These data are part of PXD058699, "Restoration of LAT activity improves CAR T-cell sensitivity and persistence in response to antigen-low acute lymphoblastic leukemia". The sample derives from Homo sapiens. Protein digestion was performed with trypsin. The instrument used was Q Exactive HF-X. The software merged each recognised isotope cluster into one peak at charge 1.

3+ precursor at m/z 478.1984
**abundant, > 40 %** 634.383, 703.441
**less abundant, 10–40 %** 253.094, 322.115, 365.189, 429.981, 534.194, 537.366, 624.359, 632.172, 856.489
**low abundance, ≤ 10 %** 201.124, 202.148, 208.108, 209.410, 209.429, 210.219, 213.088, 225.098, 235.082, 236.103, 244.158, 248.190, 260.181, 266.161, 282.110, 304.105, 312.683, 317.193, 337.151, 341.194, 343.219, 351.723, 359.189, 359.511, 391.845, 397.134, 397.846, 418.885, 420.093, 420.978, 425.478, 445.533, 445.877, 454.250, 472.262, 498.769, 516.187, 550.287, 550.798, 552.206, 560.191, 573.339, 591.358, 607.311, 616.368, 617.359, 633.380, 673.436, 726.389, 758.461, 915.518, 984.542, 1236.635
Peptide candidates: {"HDS[+79.9663]PDPS[+79.9663]PPR[+6.0201]R[+6.0201]": "75%"}
Annotation: y4 (537.366), b2 +HD (253.094), b3 +S[+79.9663] (420.093), b5 +PD (632.172), y6-98 (703.441), y8-98 (915.518), b2-18 (235.082), b3-98 (322.115), b5-98 (534.194), a2 (225.098), p-98^3 (445.533)